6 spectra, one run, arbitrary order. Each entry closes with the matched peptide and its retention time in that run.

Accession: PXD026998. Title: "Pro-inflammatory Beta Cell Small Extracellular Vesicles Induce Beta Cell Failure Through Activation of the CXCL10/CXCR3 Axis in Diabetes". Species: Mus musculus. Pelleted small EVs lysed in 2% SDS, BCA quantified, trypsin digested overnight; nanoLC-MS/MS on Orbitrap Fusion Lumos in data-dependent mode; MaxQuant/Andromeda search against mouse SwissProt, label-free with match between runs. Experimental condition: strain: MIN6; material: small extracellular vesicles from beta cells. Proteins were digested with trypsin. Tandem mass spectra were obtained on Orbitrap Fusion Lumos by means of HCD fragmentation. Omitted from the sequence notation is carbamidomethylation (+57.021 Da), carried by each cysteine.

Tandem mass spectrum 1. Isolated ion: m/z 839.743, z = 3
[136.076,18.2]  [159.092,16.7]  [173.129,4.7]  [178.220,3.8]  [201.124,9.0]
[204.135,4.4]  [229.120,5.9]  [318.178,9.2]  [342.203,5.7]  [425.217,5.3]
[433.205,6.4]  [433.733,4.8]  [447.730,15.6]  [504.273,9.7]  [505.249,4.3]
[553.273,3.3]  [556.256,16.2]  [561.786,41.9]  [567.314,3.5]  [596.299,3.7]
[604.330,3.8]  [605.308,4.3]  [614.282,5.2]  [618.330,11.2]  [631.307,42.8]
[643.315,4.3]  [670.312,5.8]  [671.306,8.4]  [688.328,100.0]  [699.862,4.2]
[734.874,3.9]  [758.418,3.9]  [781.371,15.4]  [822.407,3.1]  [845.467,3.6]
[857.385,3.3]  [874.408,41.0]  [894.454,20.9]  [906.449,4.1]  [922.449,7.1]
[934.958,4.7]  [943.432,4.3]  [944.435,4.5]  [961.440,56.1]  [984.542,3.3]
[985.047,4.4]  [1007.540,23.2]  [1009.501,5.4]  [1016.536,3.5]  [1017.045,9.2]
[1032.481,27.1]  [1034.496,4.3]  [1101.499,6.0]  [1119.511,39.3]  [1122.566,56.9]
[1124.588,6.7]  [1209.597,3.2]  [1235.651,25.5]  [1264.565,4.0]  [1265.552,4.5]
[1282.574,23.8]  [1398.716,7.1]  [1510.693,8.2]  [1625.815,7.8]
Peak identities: imm(Y) = 136.076, imm(W) = 159.092, a2 = 173.129, b2 = 201.124, y2 = 204.135, internal ID = 229.120, y3 = 318.178, internal LID = 342.203, b4 = 425.217, y4 = 433.205, b8(2+) = 447.730, b9(2+) = 504.273, b10-NH3(2+) = 553.273, b5 = 556.256, b10(2+) = 561.786, internal PQLID = 567.314, y6-NH3 = 614.282, b11(2+) = 618.330, y6 = 631.307, y7-H2O = 670.312, y7-NH3 = 671.306, y7 = 688.328, b12(2+) = 699.862, b7 = 781.371, b15(2+) = 822.407, y8-NH3 = 857.385, y8 = 874.408, b8 = 894.454, b16-H2O(2+) = 906.449, b17-H2O(2+) = 934.958, y9-H2O = 943.432, y9-H2O isotope = 944.435, y9 = 961.440, b9 = 1007.540, y10 = 1032.481, b19-NH3(2+) = 1034.496, y11-H2O = 1101.499, y11 = 1119.511, b10 = 1122.566, b11 = 1235.651, y12-H2O = 1264.565, y12-NH3 = 1265.552, y12 = 1282.574, b12 = 1398.716, y14 = 1510.693, b15-H2O = 1625.815
ID: SISHMPQLIDIYSASWGPTDNGK, 99%
RT: 84.3 min

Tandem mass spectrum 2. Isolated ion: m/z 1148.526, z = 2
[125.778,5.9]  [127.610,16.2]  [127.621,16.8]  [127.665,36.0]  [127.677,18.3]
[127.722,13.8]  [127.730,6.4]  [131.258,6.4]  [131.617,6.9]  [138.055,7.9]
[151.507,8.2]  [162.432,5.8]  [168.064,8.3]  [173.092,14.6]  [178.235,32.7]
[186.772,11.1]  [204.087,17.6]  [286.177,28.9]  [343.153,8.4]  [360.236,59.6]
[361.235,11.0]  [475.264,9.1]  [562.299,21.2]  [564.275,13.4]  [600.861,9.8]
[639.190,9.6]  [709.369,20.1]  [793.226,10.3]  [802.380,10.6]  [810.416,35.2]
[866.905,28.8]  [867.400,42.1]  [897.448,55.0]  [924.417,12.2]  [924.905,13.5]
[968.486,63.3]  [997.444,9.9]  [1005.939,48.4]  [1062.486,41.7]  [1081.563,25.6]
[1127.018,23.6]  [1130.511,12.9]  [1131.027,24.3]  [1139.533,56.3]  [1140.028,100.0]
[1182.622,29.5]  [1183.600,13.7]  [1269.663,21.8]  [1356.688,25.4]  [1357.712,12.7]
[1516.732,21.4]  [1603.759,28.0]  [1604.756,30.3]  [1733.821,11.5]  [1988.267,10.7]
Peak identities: b2 = 173.092, b3 = 286.177, y3 = 360.236, y4 = 475.264, y5 = 562.299, b5 = 564.275, y6 = 709.369, y15(2+) = 802.380, y7 = 810.416, y16(2+) = 866.905, y16(2+) isotope = 867.400, y8 = 897.448, y17(2+) = 924.417, y9 = 968.486, y18-NH3(2+) = 997.444, y18(2+) = 1005.939, y19(2+) = 1062.486, y10 = 1081.563, precursor-H2O(2+) = 1139.533, precursor-NH3(2+) = 1140.028, y11 = 1182.622, y12 = 1269.663, y13 = 1356.688, y14 = 1516.732, y15 = 1603.759, y15 isotope = 1604.756
ID: TALYDESCSSTLASTFSN[Deamidated]GRK, 99%
RT: 61.2 min

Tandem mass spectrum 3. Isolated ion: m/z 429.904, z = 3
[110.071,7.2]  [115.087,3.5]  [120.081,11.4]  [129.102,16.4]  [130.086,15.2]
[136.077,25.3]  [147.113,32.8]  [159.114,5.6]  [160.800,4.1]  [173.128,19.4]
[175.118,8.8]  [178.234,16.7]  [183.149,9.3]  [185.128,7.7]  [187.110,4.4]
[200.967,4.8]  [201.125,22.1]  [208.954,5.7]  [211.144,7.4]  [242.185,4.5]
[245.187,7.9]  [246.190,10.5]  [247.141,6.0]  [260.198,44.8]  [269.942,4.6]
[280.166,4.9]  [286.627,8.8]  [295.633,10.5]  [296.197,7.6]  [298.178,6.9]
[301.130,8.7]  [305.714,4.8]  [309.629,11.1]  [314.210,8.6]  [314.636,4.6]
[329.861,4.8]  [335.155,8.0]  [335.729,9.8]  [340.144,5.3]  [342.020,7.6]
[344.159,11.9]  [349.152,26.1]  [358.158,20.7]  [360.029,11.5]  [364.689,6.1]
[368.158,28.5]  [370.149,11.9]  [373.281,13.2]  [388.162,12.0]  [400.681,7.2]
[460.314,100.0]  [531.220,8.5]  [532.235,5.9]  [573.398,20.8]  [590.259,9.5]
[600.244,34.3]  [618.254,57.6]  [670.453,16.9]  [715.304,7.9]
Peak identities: imm(H) = 110.071, y1-H2O = 129.102, y1-NH3 = 130.086, imm(Y) = 136.077, y1 = 147.113, internal LS-CO = 173.128, internal PL-CO = 183.149, internal LS = 201.125, internal PL = 211.144, y2-H2O = 242.185, y2 = 260.198, internal SPL-H2O = 280.166, internal LSL-H2O = 296.197, internal SPL = 298.178, internal HY = 301.130, b5(2+) = 309.629, internal LSL = 314.210, y6(2+) = 335.729, b6-H2O(2+) = 349.152, b6(2+) = 358.158, b3 = 368.158, internal HYS-H2O = 370.149, y3 = 373.281, internal HYS = 388.162, y4 = 460.314, b4 = 531.220, y5 = 573.398, a5 = 590.259, b5-H2O = 600.244, b5 = 618.254, y6 = 670.453, b6 = 715.304
ID: TEHYSPLSLLK, 99%
RT: 67.7 min

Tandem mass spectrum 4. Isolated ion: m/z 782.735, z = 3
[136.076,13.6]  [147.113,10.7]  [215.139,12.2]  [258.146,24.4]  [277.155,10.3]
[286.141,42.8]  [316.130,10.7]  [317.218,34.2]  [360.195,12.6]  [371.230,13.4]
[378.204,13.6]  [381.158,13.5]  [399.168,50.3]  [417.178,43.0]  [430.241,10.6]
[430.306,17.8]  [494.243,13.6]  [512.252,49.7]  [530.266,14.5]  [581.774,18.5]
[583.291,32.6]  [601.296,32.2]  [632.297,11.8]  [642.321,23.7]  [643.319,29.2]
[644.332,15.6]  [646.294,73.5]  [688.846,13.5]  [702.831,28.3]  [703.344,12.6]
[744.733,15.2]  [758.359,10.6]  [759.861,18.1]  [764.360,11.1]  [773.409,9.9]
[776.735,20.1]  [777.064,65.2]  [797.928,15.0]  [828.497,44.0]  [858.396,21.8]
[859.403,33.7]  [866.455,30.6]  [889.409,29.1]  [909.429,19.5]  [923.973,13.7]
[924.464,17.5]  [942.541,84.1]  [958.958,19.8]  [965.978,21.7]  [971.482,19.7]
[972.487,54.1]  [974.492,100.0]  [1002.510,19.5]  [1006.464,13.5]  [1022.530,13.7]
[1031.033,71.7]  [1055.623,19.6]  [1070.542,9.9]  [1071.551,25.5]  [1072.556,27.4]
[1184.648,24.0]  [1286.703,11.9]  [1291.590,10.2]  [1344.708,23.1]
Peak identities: y1 = 147.113, internal LT = 215.139, a3 = 258.146, b3 = 286.141, y3 = 317.218, y4 = 430.306, b10(2+) = 581.774, b11(2+) = 646.294, b12(2+) = 702.831, b13(2+) = 759.861, precursor-H2O(3+) = 776.735, precursor-NH3(3+) = 777.064, y14(2+) = 797.928, y8 = 828.497, y15(2+) = 866.455, b8 = 889.409, b16(2+) = 909.429, y16(2+) = 923.973, y9 = 942.541, b17(2+) = 958.958, y17-NH3(2+) = 965.978, y17(2+) = 974.492, b9 = 1002.510, y18-NH3(2+) = 1022.530, y18(2+) = 1031.033, y10 = 1055.623, y11 = 1184.648, b11 = 1291.590, y12 = 1344.708
ID: N[Deamidated]GLLTDHHICEINGQNVIGLK, 95%
RT: 71.9 min

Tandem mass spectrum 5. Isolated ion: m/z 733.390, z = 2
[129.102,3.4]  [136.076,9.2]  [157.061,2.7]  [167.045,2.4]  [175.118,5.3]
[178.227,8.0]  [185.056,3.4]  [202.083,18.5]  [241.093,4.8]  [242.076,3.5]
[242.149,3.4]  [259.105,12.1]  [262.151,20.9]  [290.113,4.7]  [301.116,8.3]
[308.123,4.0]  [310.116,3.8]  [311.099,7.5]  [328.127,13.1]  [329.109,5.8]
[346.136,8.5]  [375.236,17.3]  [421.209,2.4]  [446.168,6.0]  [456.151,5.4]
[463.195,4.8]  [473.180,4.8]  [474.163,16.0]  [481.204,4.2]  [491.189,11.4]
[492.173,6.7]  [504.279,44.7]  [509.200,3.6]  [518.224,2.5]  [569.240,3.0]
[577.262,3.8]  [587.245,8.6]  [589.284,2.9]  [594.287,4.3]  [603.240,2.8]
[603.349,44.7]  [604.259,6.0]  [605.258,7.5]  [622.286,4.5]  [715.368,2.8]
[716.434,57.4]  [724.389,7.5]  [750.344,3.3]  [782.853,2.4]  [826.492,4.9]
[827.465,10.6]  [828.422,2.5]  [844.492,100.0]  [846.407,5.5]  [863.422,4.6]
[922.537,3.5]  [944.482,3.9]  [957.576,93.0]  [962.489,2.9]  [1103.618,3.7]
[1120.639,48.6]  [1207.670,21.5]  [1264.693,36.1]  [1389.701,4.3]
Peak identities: imm(Y) = 136.076, y1 = 175.118, b2-NH3 = 185.056, b2 = 202.083, b3-H2O = 241.093, b3-NH3 = 242.076, internal LQ = 242.149, b3 = 259.105, y2 = 262.151, internal GSY-H2O = 290.113, internal GSY = 308.123, b4-H2O = 328.127, b4-NH3 = 329.109, b4 = 346.136, y3 = 375.236, internal GSYL = 421.209, a5 = 481.204, b5-H2O = 491.189, b5-NH3 = 492.173, y4 = 504.279, b5 = 509.200, a6 = 594.287, y5 = 603.349, b6-NH3 = 605.258, b6 = 622.286, y6 = 716.434, precursor-H2O(2+) = 724.389, b7 = 750.344, y7-NH3 = 827.465, y7 = 844.492, b8-NH3 = 846.407, b8 = 863.422, b9-H2O = 944.482, y8 = 957.576, b9 = 962.489, y9-NH3 = 1103.618, y9 = 1120.639, y10 = 1207.670, y11 = 1264.693
ID: SNGSYLQLVEISR, 99%
RT: 73.5 min

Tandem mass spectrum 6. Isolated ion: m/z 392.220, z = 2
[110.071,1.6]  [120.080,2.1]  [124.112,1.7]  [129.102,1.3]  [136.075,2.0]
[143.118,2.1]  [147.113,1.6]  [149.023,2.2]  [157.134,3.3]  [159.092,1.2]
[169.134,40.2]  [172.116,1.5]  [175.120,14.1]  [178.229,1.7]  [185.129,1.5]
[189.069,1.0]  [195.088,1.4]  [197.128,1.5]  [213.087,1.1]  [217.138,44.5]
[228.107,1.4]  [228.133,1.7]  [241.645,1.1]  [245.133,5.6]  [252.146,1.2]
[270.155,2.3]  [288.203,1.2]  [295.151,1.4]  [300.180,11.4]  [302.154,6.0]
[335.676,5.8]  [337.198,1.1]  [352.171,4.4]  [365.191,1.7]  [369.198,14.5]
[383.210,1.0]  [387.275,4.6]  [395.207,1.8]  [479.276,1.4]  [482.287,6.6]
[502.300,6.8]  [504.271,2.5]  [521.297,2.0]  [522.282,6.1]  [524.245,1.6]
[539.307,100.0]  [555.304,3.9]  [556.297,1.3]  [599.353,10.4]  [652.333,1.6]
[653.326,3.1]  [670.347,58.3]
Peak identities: imm(H) = 110.071, y1 = 175.120, internal MG = 189.069, internal GH = 195.088, a2 = 217.138, internal GIG = 228.133, y4(2+) = 241.645, b2 = 245.133, y5(2+) = 270.155, y2-NH3 = 295.151, b3 = 302.154, y6(2+) = 335.676, y3-NH3 = 352.171, internal GIGH = 365.191, y3 = 369.198, precursor-H2O(2+) = 383.210, y4 = 482.287, y5-NH3 = 522.282, y5 = 539.307, y6-NH3 = 653.326, y6 = 670.347
ID: IMGIGHR, 98%
RT: 42.9 min